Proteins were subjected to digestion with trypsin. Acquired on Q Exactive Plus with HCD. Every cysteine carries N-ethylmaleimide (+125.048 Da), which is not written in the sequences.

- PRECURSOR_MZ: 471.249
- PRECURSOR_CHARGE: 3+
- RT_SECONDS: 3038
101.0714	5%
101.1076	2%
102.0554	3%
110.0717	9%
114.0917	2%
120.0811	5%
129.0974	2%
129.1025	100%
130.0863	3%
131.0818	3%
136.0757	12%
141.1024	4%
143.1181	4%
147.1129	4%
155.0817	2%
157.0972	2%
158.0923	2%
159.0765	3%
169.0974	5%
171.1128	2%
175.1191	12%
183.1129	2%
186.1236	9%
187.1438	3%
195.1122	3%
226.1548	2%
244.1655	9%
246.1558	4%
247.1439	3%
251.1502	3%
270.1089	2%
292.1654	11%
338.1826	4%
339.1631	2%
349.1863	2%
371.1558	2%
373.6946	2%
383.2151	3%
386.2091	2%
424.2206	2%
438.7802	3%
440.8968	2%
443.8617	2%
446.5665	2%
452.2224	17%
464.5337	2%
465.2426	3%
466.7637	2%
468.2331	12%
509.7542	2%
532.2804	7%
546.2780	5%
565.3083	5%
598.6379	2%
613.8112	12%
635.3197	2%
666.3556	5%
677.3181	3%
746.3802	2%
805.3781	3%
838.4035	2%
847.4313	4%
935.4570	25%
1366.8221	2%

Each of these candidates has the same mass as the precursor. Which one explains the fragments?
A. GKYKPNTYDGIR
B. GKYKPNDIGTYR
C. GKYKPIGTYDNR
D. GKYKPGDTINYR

Result: D, GKYKPGDTINYR.

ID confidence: 0.99
Ions assigned: y8 935.4570, y3 452.2224, Y immonium 136.0757, y10++ 613.8112, y1 175.1191, y8++ 468.2331, b2 186.1236, y9++ 532.2804, b2-NH3 169.0974, y5 666.3556, y4 565.3083, b8 847.4313, y2 338.1826, precursor-H2O+++ 465.2426, y7 838.4035, b3 349.1863, K immonium 101.1076, internal-PGD 270.1089, b8++ 424.2206, internal-PGDT 371.1558, y1-NH3 158.0923, b7 746.3802, b7++ 373.6946